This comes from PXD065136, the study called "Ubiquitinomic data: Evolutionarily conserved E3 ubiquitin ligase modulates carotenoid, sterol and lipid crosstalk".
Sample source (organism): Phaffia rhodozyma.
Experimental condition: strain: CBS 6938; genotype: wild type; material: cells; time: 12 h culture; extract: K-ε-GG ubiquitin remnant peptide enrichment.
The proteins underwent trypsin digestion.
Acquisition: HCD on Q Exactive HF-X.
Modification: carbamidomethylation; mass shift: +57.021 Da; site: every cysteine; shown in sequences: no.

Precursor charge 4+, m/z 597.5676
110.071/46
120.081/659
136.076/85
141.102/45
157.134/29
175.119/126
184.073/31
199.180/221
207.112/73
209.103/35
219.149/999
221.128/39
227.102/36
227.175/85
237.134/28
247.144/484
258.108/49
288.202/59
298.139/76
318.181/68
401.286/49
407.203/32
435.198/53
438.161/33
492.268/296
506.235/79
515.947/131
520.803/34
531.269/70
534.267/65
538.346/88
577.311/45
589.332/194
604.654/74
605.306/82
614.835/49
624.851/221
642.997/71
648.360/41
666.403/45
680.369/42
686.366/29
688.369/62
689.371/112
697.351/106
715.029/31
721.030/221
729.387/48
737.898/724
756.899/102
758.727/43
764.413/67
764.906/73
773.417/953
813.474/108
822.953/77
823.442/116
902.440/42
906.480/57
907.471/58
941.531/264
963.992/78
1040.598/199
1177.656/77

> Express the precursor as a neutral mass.
2386.241 Da, which is the difference m/z − 1.00728 multiplied by 4.

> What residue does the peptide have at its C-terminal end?
Arginine, R.

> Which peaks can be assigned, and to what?
110.071 Imm-H
120.081 Imm-F
136.076 Imm-Y
175.119 y1
199.180 a2
227.175 b2
604.654 y14 3+
614.835 y10 2+
642.997 y15 3+
688.369 y11 2+
697.351 y16 3+
721.030 y17 3+
756.899 y12 2+
758.727 y18 3+
906.480 y14 2+
963.992 y15 2+

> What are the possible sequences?
- LLAYDGK[+114.0429]HFSTRPLQELER: 99%

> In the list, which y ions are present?
y1, y10, y11, y12, y14, y15, y16, y17 and y18.